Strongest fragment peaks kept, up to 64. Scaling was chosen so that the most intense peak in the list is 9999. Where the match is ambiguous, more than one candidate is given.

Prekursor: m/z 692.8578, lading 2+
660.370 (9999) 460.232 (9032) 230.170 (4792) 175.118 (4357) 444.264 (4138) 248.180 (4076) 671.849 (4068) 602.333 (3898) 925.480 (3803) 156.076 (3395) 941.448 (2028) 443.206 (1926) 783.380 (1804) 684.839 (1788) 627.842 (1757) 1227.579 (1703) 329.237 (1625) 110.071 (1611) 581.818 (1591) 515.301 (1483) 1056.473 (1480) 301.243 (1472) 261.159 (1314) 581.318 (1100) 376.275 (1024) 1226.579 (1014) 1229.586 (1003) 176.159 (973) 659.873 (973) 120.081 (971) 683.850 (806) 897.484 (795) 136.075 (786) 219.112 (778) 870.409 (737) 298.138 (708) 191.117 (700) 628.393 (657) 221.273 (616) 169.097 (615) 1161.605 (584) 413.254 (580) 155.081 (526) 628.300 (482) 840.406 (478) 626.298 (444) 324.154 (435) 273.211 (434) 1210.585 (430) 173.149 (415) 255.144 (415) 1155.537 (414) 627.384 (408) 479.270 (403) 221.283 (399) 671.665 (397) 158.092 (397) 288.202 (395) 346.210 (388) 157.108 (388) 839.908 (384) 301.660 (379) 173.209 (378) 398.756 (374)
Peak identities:
* 175.118 = y1
* 460.232 = y4
* 783.380 = y7
* 870.409 = y8
* 941.448 = y9
* 1056.473 = y10
* 329.237 = b1
* 444.264 = b2
* 515.301 = b3
* 602.333 = b4
* 925.480 = b7
* 1210.585 = b10
* 157.108 = y1-H2O
* 158.092 = y1-NH3
* 443.206 = y4-NH3
* 301.243 = a1
* 897.484 = a7
* 683.850 = precursor-H2O++
* 155.081 = internal-PG
* 324.154 = internal-PPE
* 230.170 = tag ion
Peptide call: (+229.16)-VDASPPEPGMR
ID confidence: very high
Matched intensity: 47%
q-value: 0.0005
Precursor neutral mass: 1383.701 Da
Residues whose order the peaks leave open: P5-E7, P8-M10

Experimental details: The biological material was derived from Oceanidesulfovibrio marinus. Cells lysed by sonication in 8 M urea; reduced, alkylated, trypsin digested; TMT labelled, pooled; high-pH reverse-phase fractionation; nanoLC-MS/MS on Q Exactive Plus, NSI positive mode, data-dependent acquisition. Recorded for this sample: run type: fraction series; strain: CS1; material: cells. The proteins underwent trypsin digestion. Acquired on Q Exactive Plus with HCD.